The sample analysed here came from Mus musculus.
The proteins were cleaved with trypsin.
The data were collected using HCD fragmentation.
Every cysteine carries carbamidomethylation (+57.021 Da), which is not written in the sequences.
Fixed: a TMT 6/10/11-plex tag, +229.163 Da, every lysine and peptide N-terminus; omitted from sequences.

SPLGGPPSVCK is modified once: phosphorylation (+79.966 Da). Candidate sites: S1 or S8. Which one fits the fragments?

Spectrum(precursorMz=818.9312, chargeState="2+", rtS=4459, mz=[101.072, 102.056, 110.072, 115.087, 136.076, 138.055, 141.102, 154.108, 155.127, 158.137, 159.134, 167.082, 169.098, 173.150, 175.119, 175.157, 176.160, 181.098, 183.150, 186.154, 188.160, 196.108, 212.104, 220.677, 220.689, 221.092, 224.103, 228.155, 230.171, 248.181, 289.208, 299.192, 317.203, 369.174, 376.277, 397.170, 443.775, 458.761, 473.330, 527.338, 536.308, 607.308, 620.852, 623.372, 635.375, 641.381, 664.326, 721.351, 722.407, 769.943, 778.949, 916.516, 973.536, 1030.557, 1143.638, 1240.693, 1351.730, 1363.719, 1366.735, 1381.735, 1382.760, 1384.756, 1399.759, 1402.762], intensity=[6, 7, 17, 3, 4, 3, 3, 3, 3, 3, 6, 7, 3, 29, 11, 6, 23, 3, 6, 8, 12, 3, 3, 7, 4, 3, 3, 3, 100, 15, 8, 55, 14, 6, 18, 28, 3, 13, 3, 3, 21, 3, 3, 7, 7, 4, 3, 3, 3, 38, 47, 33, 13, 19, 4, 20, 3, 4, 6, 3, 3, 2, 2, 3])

The site that agrees with b1 at 397.170, y6 at 916.516 and y10 at 1240.693 is S1 and not S8. The modification lies on S1, hence S[+79.9663]PLGGPPSVCK.

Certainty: 0.99
Peak labels: 230.17 is whole tag; 769.94 is prec-H3PO4²⁺; 916.52 is y6; 397.17 is b1; 536.31 is y2; 1240.69 is y10; 1030.56 is y8; 376.28 is y1; 458.76 is y6²⁺; 973.54 is y7; 623.37 is b5-H3PO4; 635.38 is y3; 369.17 is a1; 1143.64 is y9; 721.35 is b5; 620.85 is y10²⁺; 664.33 is b4; 212.10 is internal-GGP; 722.41 is y4; 607.31 is b3